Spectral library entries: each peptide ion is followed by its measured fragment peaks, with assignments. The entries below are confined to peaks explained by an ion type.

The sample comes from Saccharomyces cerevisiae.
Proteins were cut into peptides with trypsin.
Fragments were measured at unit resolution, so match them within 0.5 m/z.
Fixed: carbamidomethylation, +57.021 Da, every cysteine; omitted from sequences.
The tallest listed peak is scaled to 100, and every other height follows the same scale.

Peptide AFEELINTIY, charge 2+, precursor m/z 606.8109
348.19=42 [b3]
396.29=7 [y3]
449.24=16 [a4]
459.27=10 [b4-H2O]
477.24=47 [b4]
478.19=9 [b4 isotope]
573.32=8 [b5-NH3]
590.32=100 [b5]
591.32=45 [b5 isotope]
597.85=10 [parent-H2O²⁺]
623.38=8 [y5]
703.41=47 [b6]
704.37=12 [b6 isotope]
718.46=8 [y6-H2O]
817.43=30 [b7]
818.46=11 [b7 isotope]
848.48=14 [y7-NH3]
900.49=66 [b8-H2O]
901.49=47 [b8-H2O isotope]
918.50=47 [b8]
919.50=24 [b8 isotope]
976.53=9 [y8-H2O]
1013.58=10 [b9-H2O]
Est. probability: 0.99

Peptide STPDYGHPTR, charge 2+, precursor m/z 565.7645
365.73=3 [y6²⁺]
373.26=21 [y3]
471.76=100 [y8²⁺]
510.32=8 [y4]
511.27=1 [y4 isotope]
522.28=2 [y9²⁺]
556.80=10 [parent-H2O²⁺]
730.40=26 [y6]
731.40=11 [y6 isotope]
758.36=3 [b7]
828.40=4 [y7-NH3]
845.43=19 [y7]
846.42=1 [y7 isotope]
942.48=31 [y8]
943.49=14 [y8 isotope]
Est. probability: 0.99

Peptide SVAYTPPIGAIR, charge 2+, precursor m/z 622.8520
258.19=22 [b3]
288.18=6 [y2]
341.22=12 [y3-H2O]
362.27=9 [y7²⁺]
393.25=10 [a4]
399.28=7 [y4-NH3]
416.27=8 [y4]
421.25=7 [b4]
494.32=10 [a5 or y9²⁺]
522.30=30 [b5]
613.89=12 [parent-H2O²⁺]
626.44=16 [y6]
698.39=8 [b7-H2O]
716.48=6 [b7]
723.49=100 [y7]
806.53=4 [y8-H2O]
824.54=35 [y8]
825.54=4 [y8 isotope]
957.55=5 [b10]
987.61=8 [y9]
988.61=4 [y9 isotope]
1058.61=7 [y10]
Est. probability: 0.99